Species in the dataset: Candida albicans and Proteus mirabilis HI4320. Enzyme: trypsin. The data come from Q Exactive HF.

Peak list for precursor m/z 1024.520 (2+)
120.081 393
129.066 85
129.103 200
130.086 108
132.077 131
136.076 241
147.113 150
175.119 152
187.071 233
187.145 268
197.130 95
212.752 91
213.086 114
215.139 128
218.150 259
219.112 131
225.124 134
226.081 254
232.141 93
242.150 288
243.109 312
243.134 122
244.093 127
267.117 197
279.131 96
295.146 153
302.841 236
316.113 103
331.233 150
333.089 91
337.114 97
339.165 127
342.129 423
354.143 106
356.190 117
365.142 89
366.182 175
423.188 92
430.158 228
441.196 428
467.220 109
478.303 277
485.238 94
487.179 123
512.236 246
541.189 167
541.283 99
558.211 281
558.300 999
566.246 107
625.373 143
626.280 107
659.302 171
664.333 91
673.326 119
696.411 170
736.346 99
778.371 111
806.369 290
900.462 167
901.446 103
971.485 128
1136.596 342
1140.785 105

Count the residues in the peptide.
Residue count: 18.

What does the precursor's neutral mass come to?
Computed: 2047.025 Da. Method: (m/z − 1.00728) × 2.

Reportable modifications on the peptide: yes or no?
No, none to report.

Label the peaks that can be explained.
int PDEV 441.196
int PDE 342.129
immonium F 120.081
y10 1136.596
b5 558.211
y4 478.303
y2 218.150
int PDEVA 512.236
b2 187.071
b4 430.158
y1-H2O 129.103
int AFF 366.182
int PDEVAF 659.302
y6 696.411
b5-NH3 541.189
y1 147.113
y3 331.233
y5 625.373
int DENQ 487.179
int NQI 356.190
y1-NH3 130.086
b3 316.113
int ENQI 485.238

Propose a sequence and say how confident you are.
ADENQIQLPDEVAFFIAK
Posterior probability: 0.99

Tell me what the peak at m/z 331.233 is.
The peak at m/z 331.233 is assigned to y3, which represents the last 3 residues (IAK), charge 1+.